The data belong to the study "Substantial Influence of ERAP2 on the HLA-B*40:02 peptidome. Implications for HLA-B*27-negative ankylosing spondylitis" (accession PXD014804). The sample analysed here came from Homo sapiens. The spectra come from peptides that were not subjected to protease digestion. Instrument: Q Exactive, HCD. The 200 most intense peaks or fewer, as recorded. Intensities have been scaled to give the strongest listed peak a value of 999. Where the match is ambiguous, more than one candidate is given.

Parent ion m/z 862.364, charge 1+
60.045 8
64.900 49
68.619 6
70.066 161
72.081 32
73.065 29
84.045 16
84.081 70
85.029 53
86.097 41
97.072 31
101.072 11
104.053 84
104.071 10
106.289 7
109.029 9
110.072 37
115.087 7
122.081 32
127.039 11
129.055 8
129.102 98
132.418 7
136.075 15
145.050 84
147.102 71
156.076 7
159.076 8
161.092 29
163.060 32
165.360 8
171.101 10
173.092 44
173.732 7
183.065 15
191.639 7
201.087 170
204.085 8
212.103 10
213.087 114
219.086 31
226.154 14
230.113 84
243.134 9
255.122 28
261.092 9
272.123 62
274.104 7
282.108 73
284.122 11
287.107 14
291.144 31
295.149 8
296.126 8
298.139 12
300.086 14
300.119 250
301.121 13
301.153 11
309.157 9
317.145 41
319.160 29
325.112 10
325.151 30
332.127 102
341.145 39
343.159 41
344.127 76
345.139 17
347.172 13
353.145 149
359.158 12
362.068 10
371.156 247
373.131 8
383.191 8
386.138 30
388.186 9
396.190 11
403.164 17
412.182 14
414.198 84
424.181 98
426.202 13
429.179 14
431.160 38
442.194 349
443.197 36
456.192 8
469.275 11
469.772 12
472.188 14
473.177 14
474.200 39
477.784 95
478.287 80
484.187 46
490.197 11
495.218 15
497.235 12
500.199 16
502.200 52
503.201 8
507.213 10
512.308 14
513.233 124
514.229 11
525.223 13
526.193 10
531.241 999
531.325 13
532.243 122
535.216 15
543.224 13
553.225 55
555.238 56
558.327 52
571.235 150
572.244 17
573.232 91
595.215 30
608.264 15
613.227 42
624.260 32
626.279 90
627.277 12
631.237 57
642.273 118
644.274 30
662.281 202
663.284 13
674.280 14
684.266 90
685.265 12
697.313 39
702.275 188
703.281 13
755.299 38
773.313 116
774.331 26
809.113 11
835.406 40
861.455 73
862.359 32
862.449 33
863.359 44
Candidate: AEMPDSAAA (99%)
Modified residues: none
Calculated mass: 861.3538 Da
Matched intensity: 54%
Bonds covered: 7 of 8
Protein match: Gasdermin-E (GSDME, O60443)
Protein's organism: Homo sapiens
Precursor neutral mass: 861.357 Da
Order taken from the database: A1-E2
Fragment annotation: 531.241 -> y6, 442.194 -> int(PDSAA), 300.119 -> int(PDS), 371.156 -> int(PDSA), 662.281 -> y7, 702.275 -> b7, 201.087 -> b2, 70.066 -> imm(P), 513.233 -> y6-H2O, 532.243 -> y6 isotope, 773.313 -> b8, 332.127 -> b3, 684.266 -> b7-H2O, 104.053 -> imm(M), 230.113 -> int(SAA), 344.127 -> int(MPD), 282.108 -> int(PDS-H2O), 631.237 -> b6, 173.092 -> a2, 613.227 -> b6-H2O, 755.299 -> b8-H2O, 431.160 -> int(MPDS), 443.197 -> int(PDSAA) isotope, 862.359 -> precursor, 644.274 -> y7-H2O, 319.160 -> y4, 161.092 -> y2, 345.139 -> int(DSAA), 84.045 -> imm(E-H2O), 674.280 -> a7, 429.179 -> b4, 663.284 -> y7 isotope, 703.281 -> b7 isotope, 301.121 -> int(PDS) isotope, 685.265 -> b7-H2O isotope, 301.153 -> y4-H2O, 526.193 -> b5-H2O, 212.103 -> int(SAA-H2O), 60.045 -> imm(S), 274.104 -> int(DSA)